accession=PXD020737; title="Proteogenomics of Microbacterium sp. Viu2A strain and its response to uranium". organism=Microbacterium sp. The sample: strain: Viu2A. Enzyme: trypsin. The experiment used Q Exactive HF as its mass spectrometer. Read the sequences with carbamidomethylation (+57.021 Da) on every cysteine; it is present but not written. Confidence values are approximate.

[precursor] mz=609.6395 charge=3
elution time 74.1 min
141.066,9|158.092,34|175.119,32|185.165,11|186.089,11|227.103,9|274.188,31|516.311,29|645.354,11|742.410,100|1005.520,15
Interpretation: NAISNHFDSVPELEVR [highly likely]
Mods: none; Formula: C79H123N23O27; Calculated monoisotopic mass: 1825.8959 Da; Matched intensity: 88%; Precursor neutral mass: 1825.897 Da; Residues the ladder does not order: N1-A2, I3-V10, L13-E14
Ion assignments: 742.410 y6 | 158.092 a2 | 175.119 y1 | 274.188 y2 | 516.311 y4 | 186.089 b2 | 645.354 y5 | 227.103 PE internal